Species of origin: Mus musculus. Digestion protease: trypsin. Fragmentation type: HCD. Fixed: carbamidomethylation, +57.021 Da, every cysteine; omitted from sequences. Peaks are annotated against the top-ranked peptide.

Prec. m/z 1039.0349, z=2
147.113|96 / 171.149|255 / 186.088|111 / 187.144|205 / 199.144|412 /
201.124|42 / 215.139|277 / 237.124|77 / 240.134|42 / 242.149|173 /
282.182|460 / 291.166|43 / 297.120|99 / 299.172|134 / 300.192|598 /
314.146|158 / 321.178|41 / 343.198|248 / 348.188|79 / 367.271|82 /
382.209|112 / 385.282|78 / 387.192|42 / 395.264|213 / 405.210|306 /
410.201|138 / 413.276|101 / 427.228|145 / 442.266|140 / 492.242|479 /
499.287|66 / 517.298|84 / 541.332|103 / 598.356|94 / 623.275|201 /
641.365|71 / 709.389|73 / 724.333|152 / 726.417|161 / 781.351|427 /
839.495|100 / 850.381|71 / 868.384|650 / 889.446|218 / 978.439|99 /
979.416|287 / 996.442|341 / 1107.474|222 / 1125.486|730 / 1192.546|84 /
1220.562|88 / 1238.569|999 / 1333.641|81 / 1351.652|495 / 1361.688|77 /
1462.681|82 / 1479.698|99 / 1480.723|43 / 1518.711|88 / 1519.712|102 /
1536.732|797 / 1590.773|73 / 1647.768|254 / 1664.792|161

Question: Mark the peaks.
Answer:
147.113,y1
291.166,y3
348.188,y4
405.210,y5
492.242,y6
724.333,y8
781.351,y9
868.384,y10
996.442,y11
1125.486,y12
1238.569,y13
1351.652,y14
1536.732,y16
1664.792,y17
889.446,y18^2+
199.144,b2
300.192,b3
413.276,b4
541.332,b5
598.356,b6
726.417,b7
839.495,b8
978.439,y11-H2O
979.416,y11-NH3
1107.474,y12-H2O
1220.562,y13-H2O
1333.641,y14-H2O
1462.681,y15-NH3
1518.711,y16-H2O
1519.712,y16-NH3
1647.768,y17-NH3
282.182,b3-H2O
395.264,b4-H2O
709.389,b7-NH3
171.149,a2
385.282,a4
186.088,internal-QG
187.144,internal-TL-CO
201.124,internal-VT
215.139,internal-TL
242.149,internal-LQ
299.172,internal-LQG
314.146,internal-QGQ
343.198,internal-TLQ
427.228,internal-LQGQ
442.266,internal-VTLQ

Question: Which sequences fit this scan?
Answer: VVTLQGQIIEQSGTMSGGGSK
Est. probability: 99%